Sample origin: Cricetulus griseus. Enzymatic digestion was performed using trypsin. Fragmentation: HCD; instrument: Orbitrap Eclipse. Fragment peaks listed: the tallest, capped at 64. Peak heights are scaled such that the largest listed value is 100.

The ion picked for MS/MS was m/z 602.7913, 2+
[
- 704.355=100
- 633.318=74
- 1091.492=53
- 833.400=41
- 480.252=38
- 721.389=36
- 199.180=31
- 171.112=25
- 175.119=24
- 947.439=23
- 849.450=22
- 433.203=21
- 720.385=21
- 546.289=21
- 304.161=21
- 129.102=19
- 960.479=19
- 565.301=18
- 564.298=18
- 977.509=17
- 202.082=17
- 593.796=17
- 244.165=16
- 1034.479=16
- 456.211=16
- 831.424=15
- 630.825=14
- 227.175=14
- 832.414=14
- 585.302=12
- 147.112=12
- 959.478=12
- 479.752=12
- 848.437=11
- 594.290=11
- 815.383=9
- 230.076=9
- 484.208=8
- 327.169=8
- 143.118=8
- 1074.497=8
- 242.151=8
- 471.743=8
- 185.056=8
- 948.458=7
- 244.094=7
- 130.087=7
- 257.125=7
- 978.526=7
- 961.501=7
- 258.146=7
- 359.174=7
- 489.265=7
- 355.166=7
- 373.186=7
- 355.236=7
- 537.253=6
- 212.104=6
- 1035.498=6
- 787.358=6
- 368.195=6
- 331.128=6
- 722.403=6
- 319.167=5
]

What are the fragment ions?
175.119 y1 +R, 304.161 y2 +E, 433.203 y3 +E, 546.289 y4 +I, 633.318 y5 +S, 704.355 y6 +A, 833.400 y7 +E, 947.439 y8 +N, 1034.479 y9 +S, 1091.492 y10 +G, 171.112 b2 +LG, 258.146 b3 +S, 815.383 y7-H2O, 537.253 y10-H2O 2+, 355.166 b4-NH3, 484.208 b5-NH3, 143.118 a2, 593.796 precursor-H2O 2+, 202.082 int. SN, 244.094 int. NE

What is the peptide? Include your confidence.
{"LGSNEASIEER": "99%"}

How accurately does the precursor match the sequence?
From the calculated m/z, 602.7938, an error of -4.2 ppm follows.

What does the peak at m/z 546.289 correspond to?
The ion y4 accounts for m/z 546.289: the last 4 residues (IEER), charge 1+.

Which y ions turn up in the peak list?
y1, y2, y3, y4, y5, y6, y7, y8, y9 and y10.

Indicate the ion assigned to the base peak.
The signal at m/z 704.355 corresponds to y6, namely the last 6 residues (ASIEER), charge 1+.